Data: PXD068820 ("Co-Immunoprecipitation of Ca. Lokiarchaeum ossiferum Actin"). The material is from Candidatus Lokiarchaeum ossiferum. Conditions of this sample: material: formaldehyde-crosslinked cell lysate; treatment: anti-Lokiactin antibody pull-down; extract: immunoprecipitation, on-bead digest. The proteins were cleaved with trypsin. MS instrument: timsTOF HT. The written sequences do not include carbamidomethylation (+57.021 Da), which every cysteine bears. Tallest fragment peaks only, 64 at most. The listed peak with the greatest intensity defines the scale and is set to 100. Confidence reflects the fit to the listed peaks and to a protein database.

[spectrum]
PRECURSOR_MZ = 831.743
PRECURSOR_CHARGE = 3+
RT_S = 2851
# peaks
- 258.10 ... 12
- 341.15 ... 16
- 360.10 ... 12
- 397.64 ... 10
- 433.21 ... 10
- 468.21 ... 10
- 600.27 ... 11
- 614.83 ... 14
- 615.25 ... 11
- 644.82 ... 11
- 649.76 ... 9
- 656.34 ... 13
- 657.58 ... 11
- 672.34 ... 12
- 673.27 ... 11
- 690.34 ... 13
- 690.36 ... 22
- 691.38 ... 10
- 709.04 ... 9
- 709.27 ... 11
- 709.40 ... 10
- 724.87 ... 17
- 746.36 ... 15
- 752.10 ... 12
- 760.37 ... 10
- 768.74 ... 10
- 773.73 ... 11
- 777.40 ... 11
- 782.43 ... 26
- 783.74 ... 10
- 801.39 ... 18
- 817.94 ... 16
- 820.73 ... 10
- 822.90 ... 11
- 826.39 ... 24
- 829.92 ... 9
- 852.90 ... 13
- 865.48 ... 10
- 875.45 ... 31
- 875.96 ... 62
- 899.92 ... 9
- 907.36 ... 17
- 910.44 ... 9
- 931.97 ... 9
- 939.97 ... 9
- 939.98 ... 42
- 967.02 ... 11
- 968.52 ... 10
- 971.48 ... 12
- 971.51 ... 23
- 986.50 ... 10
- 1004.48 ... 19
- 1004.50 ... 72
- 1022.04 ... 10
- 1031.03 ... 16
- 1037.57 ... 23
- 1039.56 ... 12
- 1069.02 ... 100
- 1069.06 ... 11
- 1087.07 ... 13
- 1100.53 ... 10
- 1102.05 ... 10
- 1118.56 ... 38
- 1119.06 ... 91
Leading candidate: EQVEEEDAANDLLATYELQGKK, strong
Mods: none; Elemental formula: C106H169N27O42; Calculated monoisotopic mass: 2492.1918 Da; Explained intensity: 46%; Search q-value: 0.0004; Protein match: Ferritin-like diiron domain-containing protein (NEF87_001683, A0ABY6HPF2); Residues: 128-149
Peak labels:
| m/z | ion |
|---|---|
| 468.21 | b4-H2O |
| 615.25 | b5 |
| 782.43 | y14 2+ |
| 817.94 | y15 2+ |
| 865.48 | y7 |
| 875.45 | y16 2+ |
| 875.96 | y16 2+ M+1 |
| 939.98 | y17 2+ |
| 1004.50 | y18 2+ |
| 1037.57 | y9 |
| 1069.02 | y19 2+ |
| 1118.56 | y20 2+ |
| 1119.06 | y20 2+ M+1 |